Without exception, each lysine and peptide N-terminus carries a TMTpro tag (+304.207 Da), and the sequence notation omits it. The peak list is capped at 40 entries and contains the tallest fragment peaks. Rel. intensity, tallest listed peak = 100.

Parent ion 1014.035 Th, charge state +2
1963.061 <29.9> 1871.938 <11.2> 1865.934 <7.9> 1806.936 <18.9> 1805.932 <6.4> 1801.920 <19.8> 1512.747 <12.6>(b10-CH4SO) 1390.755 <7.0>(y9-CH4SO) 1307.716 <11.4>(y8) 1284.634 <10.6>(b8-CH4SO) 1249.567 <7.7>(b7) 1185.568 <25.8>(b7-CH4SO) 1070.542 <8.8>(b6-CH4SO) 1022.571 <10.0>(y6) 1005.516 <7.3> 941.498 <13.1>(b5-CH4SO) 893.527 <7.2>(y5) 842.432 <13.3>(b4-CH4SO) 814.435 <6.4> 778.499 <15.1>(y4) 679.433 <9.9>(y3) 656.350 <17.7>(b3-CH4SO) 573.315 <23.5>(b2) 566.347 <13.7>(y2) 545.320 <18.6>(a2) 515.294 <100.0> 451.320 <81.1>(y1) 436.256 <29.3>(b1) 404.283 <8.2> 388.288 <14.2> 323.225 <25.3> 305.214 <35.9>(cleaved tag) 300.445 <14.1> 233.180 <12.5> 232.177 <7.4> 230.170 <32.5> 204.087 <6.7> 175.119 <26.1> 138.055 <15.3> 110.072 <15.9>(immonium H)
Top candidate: MHM[Oxidation]WVEDVLDK
Reliability: secure
Share of listed intensity explained: 51%
Bonds covered: 9 of 10
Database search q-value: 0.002
Protein's organism: Homo sapiens
Residues whose order the peaks leave open: W4-V5

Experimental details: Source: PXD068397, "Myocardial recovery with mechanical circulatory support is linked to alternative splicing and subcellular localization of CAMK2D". Sample species: Homo sapiens. Cleaved with trypsin. Instrument used: Q Exactive HF-X. Multiply charged fragments may be listed at their singly charged m/z, since the data were charge-deconvoluted.